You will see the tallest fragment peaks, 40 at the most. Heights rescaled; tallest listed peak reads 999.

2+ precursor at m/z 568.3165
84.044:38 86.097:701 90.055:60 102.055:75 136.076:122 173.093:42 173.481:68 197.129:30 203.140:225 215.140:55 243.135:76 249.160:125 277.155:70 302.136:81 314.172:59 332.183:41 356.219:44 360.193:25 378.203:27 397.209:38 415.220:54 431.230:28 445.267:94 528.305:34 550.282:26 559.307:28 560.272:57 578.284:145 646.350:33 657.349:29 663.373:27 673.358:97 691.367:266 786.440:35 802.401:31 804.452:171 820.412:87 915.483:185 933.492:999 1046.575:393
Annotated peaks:
* 90.055 = y1 +A
* 203.140 = y2 +L
* 332.183 = y3 +E
* 445.267 = y4 +L
* 277.155 = b2 +YL
* 378.203 = b3 +T
* 578.284 = b5 +AE
* 691.367 = b6 +I
* 804.452 = b7 +L
* 933.492 = b8 +E
* 1046.575 = b9 +L
* 314.172 = y3-H2O
* 360.193 = b3-H2O
* 431.230 = b4-H2O
* 560.272 = b5-H2O
* 673.358 = b6-H2O
* 786.440 = b7-H2O
* 915.483 = b8-H2O
* 249.160 = a2
* 663.373 = a6
* 559.307 = precursor-H2O 2+
* 173.093 = internal-TA
* 197.129 = internal-LT-H2O
* 215.140 = internal-LT
* 243.135 = internal-EI
* 302.136 = internal-TAE
* 356.219 = internal-EIL
* 415.220 = internal-LTAE
* 84.044 = E-H2O immonium
* 86.097 = L/I immonium
* 102.055 = E immonium
* 136.076 = Y immonium
Possible identities:
* YLTAEILELA 99%
Mods: none
Monoisotopic mass: 1134.6172 Da
Explained intensity: 93%
Bonds covered: 7 of 9
Observed mass: 1134.618 Da
Residues the ladder does not order: Y1-L2, A4-E5

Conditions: The specimen is from Homo sapiens. The sample: run type: fraction series; strain: SK-N-MC expressing HLA-A*02:01; material: cells; health: Ewing sarcoma; treatment: untreated; extract: HLA class I peptides (bb7.2 immunoprecipitation); fraction: 1. Undigested sample; no protease applied. The measurements were made on Orbitrap Fusion.